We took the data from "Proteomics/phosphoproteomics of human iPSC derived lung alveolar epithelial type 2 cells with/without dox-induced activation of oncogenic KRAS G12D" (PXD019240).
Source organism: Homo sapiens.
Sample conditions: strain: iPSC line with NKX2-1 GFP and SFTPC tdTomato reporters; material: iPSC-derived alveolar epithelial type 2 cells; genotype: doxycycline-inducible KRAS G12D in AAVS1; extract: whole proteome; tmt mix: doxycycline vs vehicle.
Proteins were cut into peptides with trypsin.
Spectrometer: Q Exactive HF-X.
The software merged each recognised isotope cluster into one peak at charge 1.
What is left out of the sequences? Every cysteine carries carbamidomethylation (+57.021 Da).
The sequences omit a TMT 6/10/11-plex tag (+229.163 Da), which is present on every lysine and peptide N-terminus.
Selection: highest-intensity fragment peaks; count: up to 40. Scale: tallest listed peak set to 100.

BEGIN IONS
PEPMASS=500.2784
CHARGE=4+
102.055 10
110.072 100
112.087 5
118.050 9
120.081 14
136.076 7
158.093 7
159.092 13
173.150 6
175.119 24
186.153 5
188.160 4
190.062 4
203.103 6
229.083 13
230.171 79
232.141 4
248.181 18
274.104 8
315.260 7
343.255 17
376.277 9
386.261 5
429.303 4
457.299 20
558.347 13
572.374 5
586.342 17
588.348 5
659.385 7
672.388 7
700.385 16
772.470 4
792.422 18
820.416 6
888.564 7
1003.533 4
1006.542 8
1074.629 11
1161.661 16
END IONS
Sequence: LNENHSGELWKGR
Estimated probability: 99%
PTMs: only the fixed ones | Molecular formula: C82[13C]8H142N24[15N]2O25 | Intensity explained: 73% | Bonds covered: 9 of 12 | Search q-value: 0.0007 | From protein: Scaffold protein ILK (ILK, Q13418) | Location: 199-211
Peak annotations: y1 = 175.12, y2 = 232.14, y5 = 888.56, y7 = 1074.63, y8 = 1161.66, b1 = 343.26, b2 = 457.30, b3 = 586.34, b4 = 700.39, y1-NH3 = 158.09, y3-NH3 = 572.37, b5-NH3 = 820.42, a1 = 315.26, a2 = 429.30, a3 = 558.35, a4 = 672.39, int SGE = 274.10, Imm-E = 102.06, Imm-H = 110.07, Imm-R-NH3 = 112.09, Imm-W = 159.09, cleaved tag = 230.17